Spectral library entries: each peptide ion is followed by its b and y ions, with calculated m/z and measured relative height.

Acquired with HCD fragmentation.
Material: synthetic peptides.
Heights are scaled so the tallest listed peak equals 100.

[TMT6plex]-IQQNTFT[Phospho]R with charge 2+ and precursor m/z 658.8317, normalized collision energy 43
<pre>
  (175.12 95%) y1
  (343.25 100%) b1
  (471.31 87%) b2
  (599.37 57%) b3
  (713.41 60%) b4
  (814.46 29%) b5
  (961.53 9%) b6
</pre>

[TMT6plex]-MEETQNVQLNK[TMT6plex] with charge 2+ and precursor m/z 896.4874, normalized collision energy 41
<pre>
  (361.21 79%) b1
  (376.28 65%) y1
  (490.25 85%) b2
  (490.32 57%) y2
  (603.40 45%) y3
  (619.30 100%) b3
  (720.34 56%) b4
  (731.46 31%) y4
  (830.53 11%) y5
  (848.40 63%) b5
  (944.57 8%) y6
  (962.45 99%) b6
  (1061.51 32%) b7
  (1072.63 4%) y7
  (1173.68 2%) y8
  (1189.57 19%) b8
  (1302.66 3%) b9
  (1416.70 2%) b10
</pre>

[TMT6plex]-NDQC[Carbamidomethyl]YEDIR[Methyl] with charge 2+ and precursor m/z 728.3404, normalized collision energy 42
<pre>
  (189.13 48%) y1
  (302.22 100%) y2
  (344.21 11%) b1
  (417.25 6%) y3
  (459.24 34%) b2
  (546.29 2%) y4
  (587.30 16%) b3
  (709.35 2%) y5
  (747.33 15%) b4
  (869.38 2%) y6
  (910.39 4%) b5
  (997.44 5%) y7
  (1039.44 4%) b6
  (1112.47 2%) y8
  (1154.46 13%) b7
</pre>